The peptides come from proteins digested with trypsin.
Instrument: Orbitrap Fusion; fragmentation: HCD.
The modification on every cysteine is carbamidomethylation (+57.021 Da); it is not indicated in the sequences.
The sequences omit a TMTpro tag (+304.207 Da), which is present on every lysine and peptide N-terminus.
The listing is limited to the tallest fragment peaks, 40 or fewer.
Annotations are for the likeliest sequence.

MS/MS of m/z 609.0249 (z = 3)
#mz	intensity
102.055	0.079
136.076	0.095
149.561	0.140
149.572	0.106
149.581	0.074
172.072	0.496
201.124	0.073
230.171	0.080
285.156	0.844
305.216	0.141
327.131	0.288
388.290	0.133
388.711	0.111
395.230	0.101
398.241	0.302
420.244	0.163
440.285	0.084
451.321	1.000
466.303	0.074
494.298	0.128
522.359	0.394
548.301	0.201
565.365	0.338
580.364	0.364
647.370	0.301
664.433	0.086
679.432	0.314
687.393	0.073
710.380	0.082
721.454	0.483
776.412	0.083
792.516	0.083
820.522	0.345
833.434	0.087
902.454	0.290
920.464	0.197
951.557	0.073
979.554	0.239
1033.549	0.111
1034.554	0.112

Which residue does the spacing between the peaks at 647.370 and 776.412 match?
Observed 129.042, residue mass 129.043, matched to glutamate (E).

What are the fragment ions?
451.321 (y1), 580.364 (y2), 679.432 (y3), 792.516 (y4), 420.244 (b1), 548.301 (b3), 647.370 (b4), 776.412 (b5), 833.434 (b6), 920.464 (b7), 1033.549 (b8), 902.454 (b7-H2O), 102.055 (imm. E), 305.216 (whole tag), 1034.554 (b8 M+1)

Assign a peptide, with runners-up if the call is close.
N(deam)AGVEGSLIVEK (confident, 99%)

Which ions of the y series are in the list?
y1, y2, y3 and y4.

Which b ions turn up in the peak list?
b1, b3, b4, b5, b6, b7 and b8.

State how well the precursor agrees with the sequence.
+2.1 ppm, based on a calculated m/z of 609.0236.

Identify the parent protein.
60 kDa heat shock protein, mitochondrial (Hspd1, P63038), residues 482 to 493.